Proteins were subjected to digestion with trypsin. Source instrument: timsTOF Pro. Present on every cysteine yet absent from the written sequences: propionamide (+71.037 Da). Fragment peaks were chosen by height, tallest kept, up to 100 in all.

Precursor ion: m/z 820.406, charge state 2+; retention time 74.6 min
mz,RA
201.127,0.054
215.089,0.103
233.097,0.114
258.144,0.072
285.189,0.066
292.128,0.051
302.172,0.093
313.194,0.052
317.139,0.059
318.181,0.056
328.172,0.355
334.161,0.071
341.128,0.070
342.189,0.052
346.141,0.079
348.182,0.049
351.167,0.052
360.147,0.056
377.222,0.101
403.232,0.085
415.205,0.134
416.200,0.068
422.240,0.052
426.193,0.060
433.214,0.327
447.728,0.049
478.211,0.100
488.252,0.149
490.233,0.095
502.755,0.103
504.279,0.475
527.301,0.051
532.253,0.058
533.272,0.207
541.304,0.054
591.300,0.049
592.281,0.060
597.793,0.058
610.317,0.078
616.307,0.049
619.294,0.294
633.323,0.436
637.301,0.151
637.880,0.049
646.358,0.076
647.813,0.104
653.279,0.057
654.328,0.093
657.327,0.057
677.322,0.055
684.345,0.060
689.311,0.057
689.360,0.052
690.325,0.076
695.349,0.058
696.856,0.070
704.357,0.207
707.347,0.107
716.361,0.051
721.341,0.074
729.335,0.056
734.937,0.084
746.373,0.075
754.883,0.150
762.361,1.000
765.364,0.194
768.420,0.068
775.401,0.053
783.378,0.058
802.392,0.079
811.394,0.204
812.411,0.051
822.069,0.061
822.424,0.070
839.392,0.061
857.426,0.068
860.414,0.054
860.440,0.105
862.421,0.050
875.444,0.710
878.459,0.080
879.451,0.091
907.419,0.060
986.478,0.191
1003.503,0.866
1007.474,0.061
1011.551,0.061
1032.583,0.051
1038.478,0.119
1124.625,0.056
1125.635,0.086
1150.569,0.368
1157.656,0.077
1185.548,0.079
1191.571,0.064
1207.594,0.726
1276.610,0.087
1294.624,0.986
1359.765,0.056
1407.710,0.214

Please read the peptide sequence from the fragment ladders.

Given a precursor m/z of 820.406 and a charge of 2+, the neutral mass equals 1638.797 Da.

y ions: C-terminus first, starting mass water plus a proton (19.018):
y ion 403.232: +384.214 = a gap of unknown composition
y ion 504.279: +101.047 = T
y ion 633.323: +129.044 = E
y ion 762.361: +129.038 = E
y ion 875.444: +113.083 = L/I
y ion 1003.503: +128.059 = Q
y ion 1150.569: +147.066 = F
y ion 1207.594: +57.025 = G
y ion 1294.624: +87.030 = S
y ion 1407.710: +113.086 = L/I
From the final y ion to the whole peptide (MH+): 232.09 = a gap that fits M + T (order open)

From the N-terminus, the b series, with one proton (1.007) as its origin:
b2 233.097: +232.090 = a gap that fits M + T (order open)
b4 433.214: +200.117 = a gap that fits L/I + S, or T + V (order open)
b5 490.233: +57.019 = G
b6 637.301: +147.068 = F
b7 765.364: +128.063 = Q
b8 878.459: +113.095 = L/I

Result: [232.090]LSGFQLEET[384.214], incomplete where a mass is shown. L stands for leucine or isoleucine, which have the same mass.

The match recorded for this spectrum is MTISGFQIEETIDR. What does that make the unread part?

Gap 232.090 -> MT (232.088)
Gap 384.214 -> IDR (384.212)
Calculated mass 1638.792 Da; observed 1638.797 Da.

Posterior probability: 0.99
Interpreted peaks:
mz,ion
403.23,y3
504.28,y4
633.32,y5
762.36,y6
875.44,y7
1003.50,y8
1150.57,y9
1207.59,y10
1294.62,y11
647.81,y11²⁺
1407.71,y12
704.36,y12²⁺
754.88,y13²⁺
233.10,b2
433.21,b4
490.23,b5
637.30,b6
765.36,b7
878.46,b8
1007.47,b9
857.43,y7-H2O
986.48,y8-NH3
1276.61,y11-H2O
695.35,y12-H2O²⁺
746.37,y13-NH3²⁺
328.17,b3-H2O
415.21,b4-H2O
619.29,b6-H2O
860.44,b8-H2O
318.18,a3
811.39,p-H2O²⁺
258.14,ISG internal
292.13,SGF internal
302.17,TIS internal